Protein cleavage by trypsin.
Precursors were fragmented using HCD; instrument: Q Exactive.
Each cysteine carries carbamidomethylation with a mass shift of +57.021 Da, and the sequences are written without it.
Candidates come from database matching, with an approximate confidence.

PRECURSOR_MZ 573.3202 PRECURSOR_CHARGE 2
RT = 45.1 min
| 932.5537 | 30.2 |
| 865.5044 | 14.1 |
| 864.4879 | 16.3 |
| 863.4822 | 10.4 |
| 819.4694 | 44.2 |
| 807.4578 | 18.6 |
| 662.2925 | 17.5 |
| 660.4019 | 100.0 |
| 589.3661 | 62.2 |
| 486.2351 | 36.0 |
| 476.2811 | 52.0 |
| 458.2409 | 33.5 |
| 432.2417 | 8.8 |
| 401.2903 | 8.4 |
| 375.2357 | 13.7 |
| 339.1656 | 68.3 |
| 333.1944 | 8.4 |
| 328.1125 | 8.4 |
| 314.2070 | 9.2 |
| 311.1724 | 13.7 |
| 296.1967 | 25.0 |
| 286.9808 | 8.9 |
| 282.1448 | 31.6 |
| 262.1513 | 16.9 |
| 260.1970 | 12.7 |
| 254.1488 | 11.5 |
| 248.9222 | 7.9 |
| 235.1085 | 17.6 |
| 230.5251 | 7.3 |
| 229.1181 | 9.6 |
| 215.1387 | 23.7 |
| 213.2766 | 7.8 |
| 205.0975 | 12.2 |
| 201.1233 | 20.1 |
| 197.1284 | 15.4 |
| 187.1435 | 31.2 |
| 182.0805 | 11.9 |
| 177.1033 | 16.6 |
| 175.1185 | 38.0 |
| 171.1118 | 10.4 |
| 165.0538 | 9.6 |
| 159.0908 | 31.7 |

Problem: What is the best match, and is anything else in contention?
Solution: [-17.0265]-QGLGFALTLSR [high]

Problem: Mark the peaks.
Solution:
internal GL	171.1118
y1	175.1185
internal GF-28	177.1033
internal LT-28	187.1435
internal LT-18	197.1284
internal LS	201.1233
internal GF	205.0975
internal LT	215.1387
a3	254.1488
y2	262.1513
b3	282.1448
a4	311.1724
b4	339.1656
y3	375.2357
a5	458.2409
y4	476.2811
b5	486.2351
y5	589.3661
y6	660.4019
y8	864.4879

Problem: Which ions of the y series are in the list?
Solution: y1, y2, y3, y4, y5, y6 and y8.

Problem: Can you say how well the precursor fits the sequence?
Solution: Using the theoretical m/z of 573.3193, one obtains an error of +1.6 ppm.

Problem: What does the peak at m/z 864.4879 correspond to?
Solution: The peak at m/z 864.4879 is y8: the last 8 residues (GFALTLSR), charge 1+.

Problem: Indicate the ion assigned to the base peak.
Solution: At m/z 660.4019 the ion is y6, which denotes the last 6 residues (ALTLSR), charge 1+.